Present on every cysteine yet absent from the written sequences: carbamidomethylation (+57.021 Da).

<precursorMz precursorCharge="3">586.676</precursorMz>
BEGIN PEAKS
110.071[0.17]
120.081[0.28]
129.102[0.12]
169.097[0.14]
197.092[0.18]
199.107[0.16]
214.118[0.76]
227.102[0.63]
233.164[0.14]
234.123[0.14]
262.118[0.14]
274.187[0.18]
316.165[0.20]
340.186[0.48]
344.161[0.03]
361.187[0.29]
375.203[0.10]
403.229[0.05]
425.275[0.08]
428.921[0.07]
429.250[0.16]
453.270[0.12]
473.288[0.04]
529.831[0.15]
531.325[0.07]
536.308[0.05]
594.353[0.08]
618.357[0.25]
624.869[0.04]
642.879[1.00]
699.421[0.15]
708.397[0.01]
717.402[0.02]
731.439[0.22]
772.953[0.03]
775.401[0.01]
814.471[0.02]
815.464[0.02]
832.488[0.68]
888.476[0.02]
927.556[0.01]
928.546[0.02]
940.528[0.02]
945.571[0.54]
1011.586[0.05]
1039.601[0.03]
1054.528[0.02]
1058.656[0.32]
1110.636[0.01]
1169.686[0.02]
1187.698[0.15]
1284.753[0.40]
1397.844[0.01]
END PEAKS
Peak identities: y2 = 274.19, y3 = 403.23, y4 = 531.33, y5 = 618.36, y6 = 731.44, y7 = 832.49, y8 = 945.57, y8(2+) = 473.29, y9 = 1058.66, y9(2+) = 529.83, y10 = 1187.70, y10(2+) = 594.35, y11 = 1284.75, y11(2+) = 642.88, y12 = 1397.84, y12(2+) = 699.42, y13(2+) = 772.95, b2 = 214.12, b3 = 361.19, y7-18 = 814.47, y7-17 = 815.46, y8-18 = 927.56, y8-17 = 928.55, y10-18 = 1169.69, b2-17 = 197.09, b3-17 = 344.16, int(PE-28) = 199.11, int(PE) = 227.10, int(NF-28) = 234.12, int(NF) = 262.12, int(LPE) = 340.19, int(NFL) = 375.20, int(LPEI) = 453.27, imm F = 120.08
Peptide: VNFLPEIITLSKEVR
Posterior probability: 99%
Mods: none
Elemental formula: C81H136N20O23
Calculated mass: 1757.0087 Da
Bonds covered: 12 of 14
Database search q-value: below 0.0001
Measured neutral mass: 1757.006 Da

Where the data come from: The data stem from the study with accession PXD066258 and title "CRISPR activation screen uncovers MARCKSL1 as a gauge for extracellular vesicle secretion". The sample was prepared from Homo sapiens. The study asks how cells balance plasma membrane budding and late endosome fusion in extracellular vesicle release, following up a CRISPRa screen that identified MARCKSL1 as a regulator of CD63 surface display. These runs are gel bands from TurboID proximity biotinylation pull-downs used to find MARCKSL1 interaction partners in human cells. The peptides come from proteins digested with trypsin. The experiment used HCD for fragmentation.